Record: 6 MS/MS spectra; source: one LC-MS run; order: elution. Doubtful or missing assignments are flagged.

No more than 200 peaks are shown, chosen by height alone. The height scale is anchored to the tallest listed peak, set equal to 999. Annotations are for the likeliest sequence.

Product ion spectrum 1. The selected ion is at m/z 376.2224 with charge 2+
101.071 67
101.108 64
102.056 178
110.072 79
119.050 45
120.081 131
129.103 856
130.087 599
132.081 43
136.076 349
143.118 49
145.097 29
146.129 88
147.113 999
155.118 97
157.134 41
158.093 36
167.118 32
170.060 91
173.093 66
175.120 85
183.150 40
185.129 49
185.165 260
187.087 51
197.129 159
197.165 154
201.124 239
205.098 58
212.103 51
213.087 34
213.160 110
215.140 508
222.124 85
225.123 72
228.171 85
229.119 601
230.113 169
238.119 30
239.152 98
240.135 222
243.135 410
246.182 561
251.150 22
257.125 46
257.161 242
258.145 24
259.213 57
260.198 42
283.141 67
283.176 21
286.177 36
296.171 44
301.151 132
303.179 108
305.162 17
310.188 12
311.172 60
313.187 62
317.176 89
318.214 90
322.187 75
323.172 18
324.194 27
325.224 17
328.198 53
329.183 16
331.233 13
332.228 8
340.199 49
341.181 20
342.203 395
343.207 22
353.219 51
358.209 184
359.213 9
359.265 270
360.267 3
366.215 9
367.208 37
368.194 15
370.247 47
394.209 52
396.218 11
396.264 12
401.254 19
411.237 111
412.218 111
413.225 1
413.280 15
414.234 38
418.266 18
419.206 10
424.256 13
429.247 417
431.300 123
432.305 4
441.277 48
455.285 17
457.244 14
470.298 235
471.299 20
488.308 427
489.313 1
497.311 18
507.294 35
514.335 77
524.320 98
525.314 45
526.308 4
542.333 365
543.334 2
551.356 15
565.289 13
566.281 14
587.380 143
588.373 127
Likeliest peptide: no peptide assigned

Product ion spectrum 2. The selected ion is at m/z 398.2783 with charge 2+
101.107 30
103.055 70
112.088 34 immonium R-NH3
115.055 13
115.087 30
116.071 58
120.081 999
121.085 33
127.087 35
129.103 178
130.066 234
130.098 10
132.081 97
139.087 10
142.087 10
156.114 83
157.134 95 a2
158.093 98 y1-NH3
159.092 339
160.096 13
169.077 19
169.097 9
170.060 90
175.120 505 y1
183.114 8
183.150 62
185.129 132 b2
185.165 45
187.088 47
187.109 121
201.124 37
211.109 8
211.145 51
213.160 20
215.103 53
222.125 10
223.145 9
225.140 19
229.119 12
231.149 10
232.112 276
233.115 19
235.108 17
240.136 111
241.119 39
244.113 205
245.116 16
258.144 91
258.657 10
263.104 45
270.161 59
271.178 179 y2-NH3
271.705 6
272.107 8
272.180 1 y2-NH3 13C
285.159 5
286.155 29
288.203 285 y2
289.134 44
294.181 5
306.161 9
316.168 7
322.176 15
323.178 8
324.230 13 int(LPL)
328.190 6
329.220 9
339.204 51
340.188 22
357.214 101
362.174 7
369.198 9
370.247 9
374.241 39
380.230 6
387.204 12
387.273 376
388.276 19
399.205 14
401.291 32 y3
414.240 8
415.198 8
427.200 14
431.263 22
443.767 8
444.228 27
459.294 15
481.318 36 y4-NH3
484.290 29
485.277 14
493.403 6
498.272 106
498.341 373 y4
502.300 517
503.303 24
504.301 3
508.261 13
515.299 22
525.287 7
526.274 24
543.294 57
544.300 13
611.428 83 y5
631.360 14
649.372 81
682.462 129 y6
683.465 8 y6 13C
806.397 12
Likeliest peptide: IALPLLR
Match confidence: about even
Not ruled out: LALPLLR [about even]
I/L variants: identical fragment masses.
Further peaks fit a co-eluting peptide: KEVWFDVLR (3+), giving 258.14 [b2], 357.21 [b3], 387.27 [y3], 502.30 [y4], 543.29 [b4], 649.37 [y5]

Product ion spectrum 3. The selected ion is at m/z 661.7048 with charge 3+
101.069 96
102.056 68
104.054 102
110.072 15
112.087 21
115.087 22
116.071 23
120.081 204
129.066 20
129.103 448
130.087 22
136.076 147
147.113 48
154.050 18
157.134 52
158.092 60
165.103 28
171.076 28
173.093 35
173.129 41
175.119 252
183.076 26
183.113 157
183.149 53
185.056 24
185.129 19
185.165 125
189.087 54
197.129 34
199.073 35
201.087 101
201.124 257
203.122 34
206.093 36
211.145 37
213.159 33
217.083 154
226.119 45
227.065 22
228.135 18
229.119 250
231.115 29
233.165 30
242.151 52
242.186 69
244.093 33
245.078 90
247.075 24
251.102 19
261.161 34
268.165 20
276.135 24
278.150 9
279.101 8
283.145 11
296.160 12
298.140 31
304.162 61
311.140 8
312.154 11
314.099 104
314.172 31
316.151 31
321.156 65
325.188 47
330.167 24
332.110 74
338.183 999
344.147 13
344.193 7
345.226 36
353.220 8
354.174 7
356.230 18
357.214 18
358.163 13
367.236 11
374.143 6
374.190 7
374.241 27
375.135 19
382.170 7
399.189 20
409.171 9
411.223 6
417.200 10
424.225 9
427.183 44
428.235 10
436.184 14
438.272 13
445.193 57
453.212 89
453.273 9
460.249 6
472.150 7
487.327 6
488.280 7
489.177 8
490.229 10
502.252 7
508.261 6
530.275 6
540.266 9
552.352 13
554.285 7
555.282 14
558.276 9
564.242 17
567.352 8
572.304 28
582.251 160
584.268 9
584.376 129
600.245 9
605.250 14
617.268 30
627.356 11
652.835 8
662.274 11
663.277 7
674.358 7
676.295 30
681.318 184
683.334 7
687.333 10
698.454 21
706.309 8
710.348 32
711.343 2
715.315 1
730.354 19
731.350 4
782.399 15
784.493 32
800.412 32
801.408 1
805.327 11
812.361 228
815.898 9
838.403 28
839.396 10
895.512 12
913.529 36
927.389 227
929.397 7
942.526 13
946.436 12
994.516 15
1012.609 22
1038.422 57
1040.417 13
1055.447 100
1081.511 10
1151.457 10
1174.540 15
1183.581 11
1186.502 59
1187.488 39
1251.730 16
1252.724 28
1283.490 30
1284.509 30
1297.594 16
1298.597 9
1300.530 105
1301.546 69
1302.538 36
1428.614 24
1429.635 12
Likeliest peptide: unassigned
Some peaks fit a peptide that may have been co-isolated: LDSELKNMQDMVEDYR (3+), giving 175.12 [y1], 229.12 [b2], 316.15 [b3], 338.18 [y2], 445.19 [b4], 453.21 [y3], 558.28 [b5], 582.25 [y4], 681.32 [y5], 800.41 [b7], 812.36 [y6], 927.39 [y7], 1055.45 [y8], 1174.54 [b10], 1300.53 [y10]

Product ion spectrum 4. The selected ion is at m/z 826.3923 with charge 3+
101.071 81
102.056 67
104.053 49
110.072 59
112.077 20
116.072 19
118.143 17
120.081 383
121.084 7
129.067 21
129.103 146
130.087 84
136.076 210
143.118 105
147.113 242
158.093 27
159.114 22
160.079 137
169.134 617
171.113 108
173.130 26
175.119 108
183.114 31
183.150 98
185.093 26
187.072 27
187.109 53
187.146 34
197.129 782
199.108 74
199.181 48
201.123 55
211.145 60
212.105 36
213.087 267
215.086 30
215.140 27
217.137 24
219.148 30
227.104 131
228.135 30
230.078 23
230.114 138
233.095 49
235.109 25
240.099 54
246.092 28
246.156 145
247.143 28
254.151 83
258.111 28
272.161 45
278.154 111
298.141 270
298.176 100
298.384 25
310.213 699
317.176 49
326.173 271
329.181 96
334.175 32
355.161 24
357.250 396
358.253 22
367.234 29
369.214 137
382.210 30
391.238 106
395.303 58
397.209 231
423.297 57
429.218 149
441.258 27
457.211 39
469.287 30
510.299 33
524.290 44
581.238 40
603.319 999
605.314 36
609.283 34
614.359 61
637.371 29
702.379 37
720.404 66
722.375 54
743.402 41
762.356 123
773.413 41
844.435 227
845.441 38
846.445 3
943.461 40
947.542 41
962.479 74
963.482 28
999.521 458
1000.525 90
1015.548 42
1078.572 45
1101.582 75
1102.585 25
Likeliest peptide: unidentified

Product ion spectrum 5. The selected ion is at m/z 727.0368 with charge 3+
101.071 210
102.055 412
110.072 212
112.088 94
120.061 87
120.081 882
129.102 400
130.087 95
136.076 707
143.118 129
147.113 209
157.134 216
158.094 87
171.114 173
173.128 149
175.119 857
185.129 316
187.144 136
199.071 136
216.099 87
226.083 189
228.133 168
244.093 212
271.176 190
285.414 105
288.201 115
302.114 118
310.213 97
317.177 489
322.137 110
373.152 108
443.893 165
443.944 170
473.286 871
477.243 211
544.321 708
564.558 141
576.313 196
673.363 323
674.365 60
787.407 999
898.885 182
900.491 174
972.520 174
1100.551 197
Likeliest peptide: none found
Some peaks fit a peptide that may have been co-isolated: LATTGYWDAVEALNEAGGAIR (3+), giving 175.12 [y1], 185.13 [b2], 288.20 [y2], 473.29 [y5], 544.32 [y6], 673.36 [y7], 787.41 [y8], 900.49 [y9]

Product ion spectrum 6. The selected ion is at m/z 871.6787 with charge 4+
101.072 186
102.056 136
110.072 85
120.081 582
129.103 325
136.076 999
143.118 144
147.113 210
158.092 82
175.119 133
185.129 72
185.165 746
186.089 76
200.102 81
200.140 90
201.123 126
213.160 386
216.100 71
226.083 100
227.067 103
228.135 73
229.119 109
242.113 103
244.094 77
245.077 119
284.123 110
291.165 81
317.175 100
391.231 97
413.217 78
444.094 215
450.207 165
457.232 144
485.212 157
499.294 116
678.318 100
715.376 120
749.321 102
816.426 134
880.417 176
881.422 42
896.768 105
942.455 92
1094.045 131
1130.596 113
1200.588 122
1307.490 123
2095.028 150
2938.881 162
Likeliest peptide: unknown

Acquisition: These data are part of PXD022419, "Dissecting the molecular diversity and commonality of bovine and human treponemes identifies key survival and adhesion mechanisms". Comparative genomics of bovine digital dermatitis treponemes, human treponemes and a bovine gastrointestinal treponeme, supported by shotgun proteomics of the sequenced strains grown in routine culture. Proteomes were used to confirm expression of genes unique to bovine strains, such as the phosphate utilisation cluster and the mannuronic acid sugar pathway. Experimental condition: material: cell pellet. Digest: trypsin. The spectra were recorded on Q Exactive.